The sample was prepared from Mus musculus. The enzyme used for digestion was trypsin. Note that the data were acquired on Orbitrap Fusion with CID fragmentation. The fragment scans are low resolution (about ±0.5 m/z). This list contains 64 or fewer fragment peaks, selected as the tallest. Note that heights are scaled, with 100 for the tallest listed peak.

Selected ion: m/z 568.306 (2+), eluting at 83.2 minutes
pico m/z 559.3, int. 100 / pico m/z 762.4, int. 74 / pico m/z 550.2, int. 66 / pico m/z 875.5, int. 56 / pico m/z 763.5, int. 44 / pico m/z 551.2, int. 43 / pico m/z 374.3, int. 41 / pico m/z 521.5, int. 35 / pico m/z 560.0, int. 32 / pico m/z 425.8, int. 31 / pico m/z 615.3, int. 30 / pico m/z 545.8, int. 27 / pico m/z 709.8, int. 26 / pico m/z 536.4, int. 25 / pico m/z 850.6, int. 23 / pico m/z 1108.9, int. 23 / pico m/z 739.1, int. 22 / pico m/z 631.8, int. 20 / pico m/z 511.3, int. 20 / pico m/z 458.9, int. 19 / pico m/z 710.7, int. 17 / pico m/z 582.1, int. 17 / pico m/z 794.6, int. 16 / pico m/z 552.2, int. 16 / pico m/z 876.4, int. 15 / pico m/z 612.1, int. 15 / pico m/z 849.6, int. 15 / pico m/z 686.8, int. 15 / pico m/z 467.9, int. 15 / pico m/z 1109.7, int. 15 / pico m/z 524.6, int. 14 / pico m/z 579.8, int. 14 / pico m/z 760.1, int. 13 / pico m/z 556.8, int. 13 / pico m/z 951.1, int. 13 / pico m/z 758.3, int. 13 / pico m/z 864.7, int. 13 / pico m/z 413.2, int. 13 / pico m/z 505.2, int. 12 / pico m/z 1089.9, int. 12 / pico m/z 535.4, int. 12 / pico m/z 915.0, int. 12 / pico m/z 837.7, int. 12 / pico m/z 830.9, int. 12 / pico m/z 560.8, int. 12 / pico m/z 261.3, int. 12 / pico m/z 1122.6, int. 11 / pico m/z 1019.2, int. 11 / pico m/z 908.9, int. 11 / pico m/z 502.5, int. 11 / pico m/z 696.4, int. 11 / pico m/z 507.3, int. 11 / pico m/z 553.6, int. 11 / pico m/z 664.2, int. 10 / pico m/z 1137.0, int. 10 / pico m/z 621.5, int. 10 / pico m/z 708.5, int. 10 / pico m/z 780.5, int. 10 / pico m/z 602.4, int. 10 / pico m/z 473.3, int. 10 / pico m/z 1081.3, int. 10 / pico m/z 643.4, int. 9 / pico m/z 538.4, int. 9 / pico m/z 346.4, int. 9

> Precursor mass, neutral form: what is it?
1134.597 Da, from (m/z − 1.00728) × 2.

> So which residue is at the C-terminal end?
It is arginine (R).

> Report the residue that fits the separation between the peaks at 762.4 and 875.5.
Taking the difference yields 113.1, in agreement with leucine or isoleucine (L/I), residue mass 113.1.

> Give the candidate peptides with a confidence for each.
{"M(ox)LLFTEVTR(+10)": "fairly confident"}

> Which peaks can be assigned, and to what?
y5 = 615.3, y6 = 762.4, y7 = 875.5, b2 = 261.3, b3 = 374.3, b4 = 521.5, b7 = 850.6, p-H2O^2 = 559.3, y6 iso1 = 763.5, y7 iso1 = 876.4

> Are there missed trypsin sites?
None were missed.

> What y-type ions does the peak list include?
y5, y6 and y7.